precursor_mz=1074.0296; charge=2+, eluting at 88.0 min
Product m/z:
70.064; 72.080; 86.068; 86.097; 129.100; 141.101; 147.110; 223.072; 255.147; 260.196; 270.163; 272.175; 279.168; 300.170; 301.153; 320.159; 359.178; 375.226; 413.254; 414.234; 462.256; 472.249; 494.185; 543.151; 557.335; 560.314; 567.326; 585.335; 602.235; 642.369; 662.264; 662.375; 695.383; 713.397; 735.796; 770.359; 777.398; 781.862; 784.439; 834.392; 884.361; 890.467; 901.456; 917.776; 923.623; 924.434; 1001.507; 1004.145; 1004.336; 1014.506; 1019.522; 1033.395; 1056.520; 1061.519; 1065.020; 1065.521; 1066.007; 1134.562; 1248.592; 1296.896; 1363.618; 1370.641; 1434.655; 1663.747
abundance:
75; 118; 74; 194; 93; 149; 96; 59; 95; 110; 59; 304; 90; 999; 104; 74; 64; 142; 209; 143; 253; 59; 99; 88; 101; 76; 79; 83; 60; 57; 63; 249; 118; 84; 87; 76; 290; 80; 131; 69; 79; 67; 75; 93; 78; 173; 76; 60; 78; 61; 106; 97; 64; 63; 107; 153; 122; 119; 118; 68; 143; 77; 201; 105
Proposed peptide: LWLATQADNDEIDSLSDLK
How sure: firm
Formula: C93H147N23O35
Error: +0.8 ppm
Intensity explained: 65%
Bonds covered: 16 of 18
Measured neutral mass: 2146.045 Da
Peaks accounted for:
- 300.17: b_2
- 272.18: a_2
- 777.40: y_7
- 462.26: y_4
- 662.38: y_6
- 413.25: b_3
- 1434.66: y_13
- 86.10: imm L/I
- 924.43: y_17++
- 1065.52: precursor-NH3++
- 1363.62: y_12
- 414.23: internal-LATQ
- 375.23: y_3
- 784.44: b_7
- 1134.56: y_10
- 1248.59: y_11
- 695.38: b_6-H2O
- 260.20: y_2
- 1065.02: precursor-H2O++
- 1019.52: y_9
- 1663.75: y_15
- 557.34: y_5-H2O
- 147.11: y_1
- 713.40: b_6
- 585.34: b_5
- 781.86: y_14++
- 567.33: b_5-H2O
- 1370.64: b_12
- 1001.51: y_9-H2O
- 890.47: y_8

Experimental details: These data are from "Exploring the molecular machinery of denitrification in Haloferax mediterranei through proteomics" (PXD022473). The sample is from Haloferax mediterranei ATCC 33500. Sample details: strain: R-4 (ATCC 33500); material: membrane fraction (detergent micelles); genotype: wild type; treatment: anaerobic with 50 mM nitrate (denitrifying); time: 6 days anaerobic incubation; medium: 20% salt water with 0.5% yeast extract; extract: Triton X-100 solubilised membrane proteins; method: reversed-phase peptide LC, positive ESI QTOF, Auto MS/MS. Peptides were generated by digestion with trypsin. Fragmentation type: CID.